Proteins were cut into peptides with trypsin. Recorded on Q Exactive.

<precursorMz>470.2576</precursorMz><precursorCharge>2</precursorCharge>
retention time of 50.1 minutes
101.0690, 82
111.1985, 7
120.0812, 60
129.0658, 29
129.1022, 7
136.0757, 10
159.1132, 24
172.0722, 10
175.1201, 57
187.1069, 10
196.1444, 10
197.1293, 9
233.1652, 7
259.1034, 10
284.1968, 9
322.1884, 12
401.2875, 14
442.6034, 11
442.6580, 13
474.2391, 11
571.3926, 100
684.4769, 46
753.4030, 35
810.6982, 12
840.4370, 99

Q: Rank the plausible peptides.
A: VSGNLFFR
Conf.: 0.95

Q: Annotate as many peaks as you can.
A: 175.12 -> y1+; 322.19 -> y2+; 753.40 -> y6+; 840.44 -> y7+; 187.11 -> b2+; 159.11 -> a2+; 172.07 -> int. GN; 259.10 -> int. SGN; 120.08 -> imm(F)

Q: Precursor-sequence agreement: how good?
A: The theoretical value, m/z 470.2560, yields a relative error of +3.5 ppm.

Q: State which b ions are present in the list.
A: b2.

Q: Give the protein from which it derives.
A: Uncharacterized protein (HMPREF9195_01543, A0AA87TEK3, Treponema medium), residues 104 to 111.